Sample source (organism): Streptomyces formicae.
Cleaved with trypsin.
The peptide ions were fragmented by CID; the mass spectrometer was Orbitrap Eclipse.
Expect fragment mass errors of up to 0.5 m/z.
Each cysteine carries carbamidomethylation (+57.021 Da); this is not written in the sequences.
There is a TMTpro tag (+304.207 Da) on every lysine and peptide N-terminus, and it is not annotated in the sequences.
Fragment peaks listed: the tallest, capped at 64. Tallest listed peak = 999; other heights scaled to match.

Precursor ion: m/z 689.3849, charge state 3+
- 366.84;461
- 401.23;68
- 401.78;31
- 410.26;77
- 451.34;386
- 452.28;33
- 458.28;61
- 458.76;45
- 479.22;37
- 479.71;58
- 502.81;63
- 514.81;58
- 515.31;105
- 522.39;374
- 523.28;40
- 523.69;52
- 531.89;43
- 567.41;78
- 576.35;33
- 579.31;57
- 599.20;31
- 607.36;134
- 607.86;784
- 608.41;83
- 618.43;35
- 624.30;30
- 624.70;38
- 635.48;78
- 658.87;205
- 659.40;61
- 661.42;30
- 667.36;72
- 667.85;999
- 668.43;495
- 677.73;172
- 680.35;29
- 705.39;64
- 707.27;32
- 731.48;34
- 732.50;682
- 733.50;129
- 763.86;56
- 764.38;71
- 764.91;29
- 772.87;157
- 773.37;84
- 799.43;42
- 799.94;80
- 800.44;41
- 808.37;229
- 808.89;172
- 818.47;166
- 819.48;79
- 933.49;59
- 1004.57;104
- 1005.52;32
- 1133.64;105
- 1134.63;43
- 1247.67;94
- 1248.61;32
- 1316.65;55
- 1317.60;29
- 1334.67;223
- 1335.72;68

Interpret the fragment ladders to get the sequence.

Precursor m/z 689.3849, charge 3+, neutral mass 2065.133 Da.

The y ions, taken from the C-terminus, build up from water plus a proton (19.018):
y1 451.34: +432.32 = K(+304.21)
y2 522.39: +71.05 = A
y3 635.48: +113.09 = L/I
y4 732.50: +97.02 = P
y6 933.49: +200.99 = possibly N + S
Between the last y ion and the whole peptide (MH+): 1132.65 = an unassigned stretch

b series, N-terminal end first, starting from the mass of a proton (1.007):
b? 576.35: +575.34 = possibly D + R, after taking off the terminal +304.21
b? 705.39: +129.04 = E
b? 818.47: +113.08 = L/I
b? 1004.57: +186.10 = W
b? 1133.64: +129.07 = E
b? 1247.67: +114.03 = N
b? 1334.67: +87.00 = S

These singly charged ions give only part of the sequence: [575.34]ELWENSPLAK. Each L may be isoleucine.

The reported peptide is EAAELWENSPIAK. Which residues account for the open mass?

Gap 575.34 -> (+304.21)-EAA (575.324)
Peptide mass: 2065.134 Da (calculated).

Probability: 0.99
Peak identities:
y1 451.34
y2 522.39
y3 635.48
y4 732.50
y4²⁺ 366.84
y6 933.49
y7²⁺ 531.89
b3 576.35
b4 705.39
b5 818.47
b6 1004.57
b6²⁺ 502.81
b7 1133.64
b7²⁺ 567.41
b8 1247.67
b8²⁺ 624.30
b9 1334.67
b9²⁺ 667.85
b11²⁺ 772.87
b12²⁺ 808.89
y3-NH3 618.43
b9-H2O 1316.65
b9-H2O²⁺ 658.87
b12-H2O²⁺ 799.43
y1 iso1 452.28
y2 iso1 523.28
y4 iso1 733.50
b6 iso1 1005.52
b7 iso1 1134.63
b9-H2O iso1 1317.60
b9 iso1 1335.72